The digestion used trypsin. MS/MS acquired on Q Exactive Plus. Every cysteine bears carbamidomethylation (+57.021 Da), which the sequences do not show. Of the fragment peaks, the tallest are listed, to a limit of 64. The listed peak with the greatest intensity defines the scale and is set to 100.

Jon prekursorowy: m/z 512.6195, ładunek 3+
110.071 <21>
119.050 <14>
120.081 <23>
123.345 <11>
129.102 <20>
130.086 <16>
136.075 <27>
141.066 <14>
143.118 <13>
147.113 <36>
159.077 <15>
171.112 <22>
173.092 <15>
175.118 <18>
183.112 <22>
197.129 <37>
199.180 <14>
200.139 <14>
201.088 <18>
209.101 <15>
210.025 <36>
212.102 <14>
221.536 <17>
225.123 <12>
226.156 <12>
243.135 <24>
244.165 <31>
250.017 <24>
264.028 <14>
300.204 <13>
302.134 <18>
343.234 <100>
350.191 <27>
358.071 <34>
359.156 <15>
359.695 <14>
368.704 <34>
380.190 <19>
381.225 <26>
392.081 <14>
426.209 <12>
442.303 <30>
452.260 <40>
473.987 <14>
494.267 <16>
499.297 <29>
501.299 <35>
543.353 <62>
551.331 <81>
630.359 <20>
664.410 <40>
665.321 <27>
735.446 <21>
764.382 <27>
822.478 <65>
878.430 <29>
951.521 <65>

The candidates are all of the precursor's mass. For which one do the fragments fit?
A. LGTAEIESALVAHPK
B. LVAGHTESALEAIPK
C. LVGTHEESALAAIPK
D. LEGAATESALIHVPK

Answer: A
How many b and y ions match? 10 for A, 2 for B, 2 for C and 4 for D.

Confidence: very high
Fragment annotation:
y5: 551.331
y8: 822.478
y9: 951.521
y4: 452.260
y6: 664.410
y1: 147.113
y2: 244.165
y3: 381.225
b2: 171.112
immonium H: 110.071
y7: 735.446
y1-H2O: 129.102
internal TAE: 302.134
y1-NH3: 130.086
internal GTAE: 359.156
a2: 143.118
y2-H2O: 226.156